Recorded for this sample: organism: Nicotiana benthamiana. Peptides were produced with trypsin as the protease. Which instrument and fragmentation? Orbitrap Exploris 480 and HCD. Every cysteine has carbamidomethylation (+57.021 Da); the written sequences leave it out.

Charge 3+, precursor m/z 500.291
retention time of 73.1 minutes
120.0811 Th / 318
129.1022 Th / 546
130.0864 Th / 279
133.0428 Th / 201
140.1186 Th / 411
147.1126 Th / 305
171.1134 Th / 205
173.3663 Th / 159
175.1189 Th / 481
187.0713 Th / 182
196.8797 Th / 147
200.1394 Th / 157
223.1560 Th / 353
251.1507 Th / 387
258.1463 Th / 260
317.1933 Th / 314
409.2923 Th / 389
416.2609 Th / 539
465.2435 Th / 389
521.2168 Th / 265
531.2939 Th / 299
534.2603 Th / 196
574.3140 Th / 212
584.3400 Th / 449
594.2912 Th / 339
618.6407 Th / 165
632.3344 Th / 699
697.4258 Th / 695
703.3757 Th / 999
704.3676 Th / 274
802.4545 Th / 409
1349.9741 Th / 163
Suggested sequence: SGKTPILVATDVAAR
Assignment confidence: 99%
Matched intensity: 42%; Bond coverage: 8 of 14; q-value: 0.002; Observed mass: 1497.851 Da
Fragment matches: 171.1134 int VA | 175.1189 y1 | 317.1933 y3 | 416.2609 y4 | 531.2939 y5 | 584.3400 b6 | 632.3344 y6 | 697.4258 b7 | 703.3757 y7